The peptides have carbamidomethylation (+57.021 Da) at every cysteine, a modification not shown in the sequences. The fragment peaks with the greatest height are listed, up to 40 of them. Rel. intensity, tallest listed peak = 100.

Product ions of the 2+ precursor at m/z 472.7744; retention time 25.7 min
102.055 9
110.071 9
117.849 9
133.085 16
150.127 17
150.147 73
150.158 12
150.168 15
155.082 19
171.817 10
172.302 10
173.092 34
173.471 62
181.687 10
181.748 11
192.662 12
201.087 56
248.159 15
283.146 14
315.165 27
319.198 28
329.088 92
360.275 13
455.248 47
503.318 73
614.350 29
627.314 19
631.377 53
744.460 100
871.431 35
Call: AELQALATK
Est. probability: 99%
PTMs: none
Elemental formula: C41H73N11O14
Calculated monoisotopic mass: 943.5338 Da
Precursor mass error: +0.4 ppm
Explained intensity: 43%
Cleavages seen: 5 of 8
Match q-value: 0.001
Protein: Carbamoyl phosphate synthase arginine-specific large chain, mitochondrial (arg4, B6JVJ9)
Protein positions: 274-282
Taxon: Schizosaccharomyces japonicus
Neutral mass: 943.534 Da
Order not fixed by the main ion series: A1-E2, A5-L6, T8-K9
Ion assignments:
744.46  y7
503.32  y5
201.09  b2
631.38  y6
173.09  a2
614.35  y6-NH3
319.20  y3
248.16  y2
102.06  immonium E

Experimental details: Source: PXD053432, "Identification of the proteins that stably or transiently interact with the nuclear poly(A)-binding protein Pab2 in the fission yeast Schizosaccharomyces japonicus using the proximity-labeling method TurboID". Sample source (organism): Schizosaccharomyces japonicus. Conditions of this sample: material: vegetative cells; genotype: Pab2-TurboID fusion; treatment: bait: Pab2-TurboID proximity labeling; extract: streptavidin enrichment of biotinylated proteins. Digestion was done with trypsin. MS2 spectra: HCD, acquired on Orbitrap Fusion.